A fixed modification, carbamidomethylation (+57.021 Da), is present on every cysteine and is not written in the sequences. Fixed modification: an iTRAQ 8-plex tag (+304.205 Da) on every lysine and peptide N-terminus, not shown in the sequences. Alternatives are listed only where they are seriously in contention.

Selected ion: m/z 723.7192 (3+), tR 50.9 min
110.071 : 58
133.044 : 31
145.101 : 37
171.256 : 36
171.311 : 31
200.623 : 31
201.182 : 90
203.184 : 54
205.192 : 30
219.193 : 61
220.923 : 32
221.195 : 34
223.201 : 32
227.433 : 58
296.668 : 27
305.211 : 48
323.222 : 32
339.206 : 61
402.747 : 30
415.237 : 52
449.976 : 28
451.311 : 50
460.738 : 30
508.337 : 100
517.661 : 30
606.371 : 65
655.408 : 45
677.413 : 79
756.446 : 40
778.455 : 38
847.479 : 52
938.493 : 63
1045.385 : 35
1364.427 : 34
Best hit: TSLATCFAQETFGK
Confidence: very strong, 99%
Alternatives: none close
Modifications: only the fixed ones; Chemical formula: C82[13C]14H153N23[15N]2O29S; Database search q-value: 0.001; Order taken from the database: T1-L3, F7-E10
Peak annotations:
133.044  imm(C(cam))
305.211  tag ion
451.311  y1
508.337  y2
606.371  b3
655.408  y3
677.413  b4
756.446  y4
778.455  b5
938.493  b6

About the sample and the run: Sampled organism(s): Capra hircus. Experimental condition: strain: Anhui white goat; material: ovary; itraq mix: prepubertal and pubertal ovaries. The peptides come from proteins digested with trypsin. Run on Q Exactive HF.